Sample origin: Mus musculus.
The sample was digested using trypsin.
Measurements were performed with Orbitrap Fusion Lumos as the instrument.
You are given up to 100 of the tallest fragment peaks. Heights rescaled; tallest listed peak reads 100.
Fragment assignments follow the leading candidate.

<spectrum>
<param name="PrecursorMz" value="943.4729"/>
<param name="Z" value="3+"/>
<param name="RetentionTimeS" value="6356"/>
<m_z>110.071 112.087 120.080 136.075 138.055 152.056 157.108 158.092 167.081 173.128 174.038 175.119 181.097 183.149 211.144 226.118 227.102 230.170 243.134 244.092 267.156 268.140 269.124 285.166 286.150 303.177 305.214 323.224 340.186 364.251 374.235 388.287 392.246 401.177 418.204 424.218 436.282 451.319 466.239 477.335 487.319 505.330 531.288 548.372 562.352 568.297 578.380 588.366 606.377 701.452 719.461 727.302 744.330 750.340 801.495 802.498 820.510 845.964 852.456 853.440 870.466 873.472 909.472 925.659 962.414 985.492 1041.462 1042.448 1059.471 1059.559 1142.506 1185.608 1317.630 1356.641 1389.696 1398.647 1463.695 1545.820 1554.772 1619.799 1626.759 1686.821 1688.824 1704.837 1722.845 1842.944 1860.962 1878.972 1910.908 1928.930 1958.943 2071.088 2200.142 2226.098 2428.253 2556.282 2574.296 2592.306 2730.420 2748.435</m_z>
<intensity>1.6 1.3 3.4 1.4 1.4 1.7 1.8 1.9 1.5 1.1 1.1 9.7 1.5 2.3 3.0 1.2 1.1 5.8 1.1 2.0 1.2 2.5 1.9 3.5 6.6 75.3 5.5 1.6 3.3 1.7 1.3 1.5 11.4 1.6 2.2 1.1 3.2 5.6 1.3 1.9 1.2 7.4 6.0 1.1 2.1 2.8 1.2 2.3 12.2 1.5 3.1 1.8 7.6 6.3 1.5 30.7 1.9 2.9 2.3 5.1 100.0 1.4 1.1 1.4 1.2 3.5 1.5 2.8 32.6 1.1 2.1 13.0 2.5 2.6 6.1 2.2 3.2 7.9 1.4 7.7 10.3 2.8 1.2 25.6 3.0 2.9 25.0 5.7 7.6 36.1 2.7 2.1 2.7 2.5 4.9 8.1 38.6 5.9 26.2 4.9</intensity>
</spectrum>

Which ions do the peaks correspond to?
y7 at 870.466, y2 at 303.177, y16 at 1928.930, b5-H3PO4 at 802.498, b14-H3PO4 at 1860.962, y10 at 1185.608, b3 at 606.377, b1 at 392.246, b11-NH3 at 1626.759, y1 at 175.119, b11-H3PO4 at 1545.820, y13 at 1619.799, internal-PPDRYD at 744.330, y16-H2O at 1910.908, b2 at 505.330, y2-NH3 at 286.150, y4 at 531.288, whole tag at 305.214, y7-NH3 at 853.440, b19-H3PO4 at 2428.253, y2-H2O at 285.166, y8 at 985.492, internal-PLE at 340.186, y12 at 1463.695, b4 at 719.461, internal-PL at 211.144, internal-PLELD at 568.297, b17-H3PO4 at 2200.142, b14 at 1958.943, y19-H3PO4 at 2226.098, internal-PL-CO at 183.149, y7-H2O at 852.456, b3-H2O at 588.366, y3 at 418.204, b16-H3PO4 at 2071.088, internal-DQ at 244.092, a2 at 477.335, y1-NH3 at 158.092, y1-H2O at 157.108, a1 at 364.251, y3-NH3 at 401.177, b4-H2O at 701.452, b13-H3PO4²⁺ at 873.472, immonium Y at 136.075, internal-PPDR at 466.239, immonium R-NH3 at 112.087, a3 at 578.380, b2-H2O at 487.319, internal-LE at 243.134

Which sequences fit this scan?
[+304.2071]-SITIT[+79.9663]PPDRYDSLDPLELDQR
Est. probability: 99%
Close rivals: n/a

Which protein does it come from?
RAC-beta serine/threonine-protein kinase (Akt2, Q60823), residues 447 to 467.

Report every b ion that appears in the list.
b1, b2, b3, b4 and b14.

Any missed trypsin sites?
Number missed: 1, directly after R9.

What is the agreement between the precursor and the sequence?
Theoretical m/z = 943.4728, thus error = +0.1 ppm.